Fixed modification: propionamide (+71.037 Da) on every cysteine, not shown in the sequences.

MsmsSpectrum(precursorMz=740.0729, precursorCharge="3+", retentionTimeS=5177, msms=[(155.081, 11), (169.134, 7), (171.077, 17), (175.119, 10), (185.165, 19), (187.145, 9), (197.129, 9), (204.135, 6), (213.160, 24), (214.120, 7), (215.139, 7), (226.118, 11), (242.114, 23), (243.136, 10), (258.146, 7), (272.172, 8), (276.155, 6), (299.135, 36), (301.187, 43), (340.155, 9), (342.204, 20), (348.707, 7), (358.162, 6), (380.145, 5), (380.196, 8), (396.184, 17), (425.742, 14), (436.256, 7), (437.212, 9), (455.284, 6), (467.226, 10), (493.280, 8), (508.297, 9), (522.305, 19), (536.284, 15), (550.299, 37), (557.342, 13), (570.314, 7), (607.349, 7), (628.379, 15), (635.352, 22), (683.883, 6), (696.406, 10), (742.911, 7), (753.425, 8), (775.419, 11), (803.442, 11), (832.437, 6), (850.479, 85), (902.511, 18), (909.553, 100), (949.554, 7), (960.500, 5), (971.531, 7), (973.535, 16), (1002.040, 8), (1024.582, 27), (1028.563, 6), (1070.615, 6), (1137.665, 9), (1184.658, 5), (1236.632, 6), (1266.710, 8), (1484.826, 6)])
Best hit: (+42.01)-AGAGPAPGLPGAGGPVVPGPGAGIPGK 0.90
Mods: acetylation on the N-terminus
Chemical formula: C100H160N28O29
Mass error: +2.8 ppm
Share of listed intensity explained: 37%
From protein: RNA-binding protein 42 (RBM42, Q9BTD8)
Protein's organism: Homo sapiens
Neutral mass: 2217.197 Da
Residues the ladder does not order: A1-G2, P7-L9, P10-V16, P20-I24, G26-K27
Interpreted peaks: y2 +GK = 204.135; y3 +P = 301.187; y8 = 696.406; y8 2+ = 348.707; y9 +G = 753.425; y10 +P = 850.479; y10 2+ = 425.742; y11 +V = 949.554; y18 = 1484.826; y18 2+ = 742.911; b2 +(+42.01)-AG = 171.077; b3 +A = 242.114; b4 +G = 299.135; b5 +P = 396.184; b6 +A = 467.226; a3 = 214.120; internal-AGP = 226.118; internal-PGPGA = 380.196; internal-PAPGL = 436.256; internal-PGAGGP = 437.212; internal-PGLPGA = 493.280

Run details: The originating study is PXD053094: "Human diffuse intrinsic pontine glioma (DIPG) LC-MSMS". The sample originates from Homo sapiens. The sample: material: anti-Flag immunoprecipitate from whole-cell lysate; extract: Flag affinity pull-down, SDS-PAGE gel bands. Protease: trypsin. Note that the data were acquired on Q Exactive HF with HCD fragmentation.